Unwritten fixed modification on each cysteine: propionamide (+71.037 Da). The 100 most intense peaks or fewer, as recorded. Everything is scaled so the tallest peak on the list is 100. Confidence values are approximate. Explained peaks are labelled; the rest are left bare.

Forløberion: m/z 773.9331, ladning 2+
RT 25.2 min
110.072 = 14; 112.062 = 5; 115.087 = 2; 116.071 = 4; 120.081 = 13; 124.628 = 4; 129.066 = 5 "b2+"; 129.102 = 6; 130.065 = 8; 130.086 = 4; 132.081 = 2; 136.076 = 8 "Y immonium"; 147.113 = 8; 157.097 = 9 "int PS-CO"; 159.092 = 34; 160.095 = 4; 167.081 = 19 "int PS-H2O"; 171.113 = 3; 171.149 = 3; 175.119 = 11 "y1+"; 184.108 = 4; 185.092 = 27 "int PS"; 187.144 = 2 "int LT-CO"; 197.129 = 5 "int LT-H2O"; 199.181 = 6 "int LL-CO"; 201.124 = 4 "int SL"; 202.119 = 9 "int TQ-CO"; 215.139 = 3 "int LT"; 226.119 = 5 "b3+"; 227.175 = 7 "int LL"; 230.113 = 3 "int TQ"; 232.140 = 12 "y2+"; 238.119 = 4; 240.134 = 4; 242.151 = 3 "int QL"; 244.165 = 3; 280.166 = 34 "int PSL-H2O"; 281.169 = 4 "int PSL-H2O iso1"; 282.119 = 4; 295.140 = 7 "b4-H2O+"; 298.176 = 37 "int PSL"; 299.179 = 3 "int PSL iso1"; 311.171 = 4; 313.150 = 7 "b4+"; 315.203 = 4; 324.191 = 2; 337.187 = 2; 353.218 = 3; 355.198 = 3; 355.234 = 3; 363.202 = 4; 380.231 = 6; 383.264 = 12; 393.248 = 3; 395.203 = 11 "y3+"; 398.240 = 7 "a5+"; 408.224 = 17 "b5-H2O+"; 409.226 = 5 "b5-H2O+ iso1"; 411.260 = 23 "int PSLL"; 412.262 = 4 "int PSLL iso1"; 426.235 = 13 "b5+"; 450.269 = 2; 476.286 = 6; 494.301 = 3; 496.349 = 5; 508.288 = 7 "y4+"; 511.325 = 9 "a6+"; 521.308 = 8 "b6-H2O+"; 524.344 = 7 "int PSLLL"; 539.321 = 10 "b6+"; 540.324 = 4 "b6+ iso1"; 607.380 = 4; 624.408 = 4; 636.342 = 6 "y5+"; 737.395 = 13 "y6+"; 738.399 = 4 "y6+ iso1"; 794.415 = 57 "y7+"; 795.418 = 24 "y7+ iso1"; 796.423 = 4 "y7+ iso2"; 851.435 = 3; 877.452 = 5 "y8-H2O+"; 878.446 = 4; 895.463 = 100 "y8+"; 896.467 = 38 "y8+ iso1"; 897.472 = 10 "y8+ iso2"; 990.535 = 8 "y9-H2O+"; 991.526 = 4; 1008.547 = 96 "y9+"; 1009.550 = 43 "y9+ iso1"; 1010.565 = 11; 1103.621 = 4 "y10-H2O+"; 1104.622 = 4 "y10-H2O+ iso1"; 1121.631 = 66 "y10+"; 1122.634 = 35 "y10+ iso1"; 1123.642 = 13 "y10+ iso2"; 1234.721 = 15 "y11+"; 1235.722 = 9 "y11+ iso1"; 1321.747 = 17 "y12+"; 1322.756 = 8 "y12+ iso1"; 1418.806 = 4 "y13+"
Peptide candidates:
#1 GAPSLLLTGTQLYGR (99%)
Formula: C69H115N19O21
Backbone bonds with an ion: 13 of 14
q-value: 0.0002
Protein match: Integrin alpha-IIb (ITGA2B, P08514)
Organism: Homo sapiens
Measured neutral mass: 1545.852 Da
Peptide ends: one end was not made by the enzyme

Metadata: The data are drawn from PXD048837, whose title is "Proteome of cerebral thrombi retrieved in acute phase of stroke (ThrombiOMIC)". The sample was obtained from Homo sapiens. The sample: material: cerebral thrombus; clinical group: acute ischemic stroke with large vessel occlusion; treatment: mechanical thrombectomy; extract: gel portion 130-40 kDa, in-gel tryptic digest. Protease: trypsin. Recorded with HCD fragmentation (instrument: Q Exactive).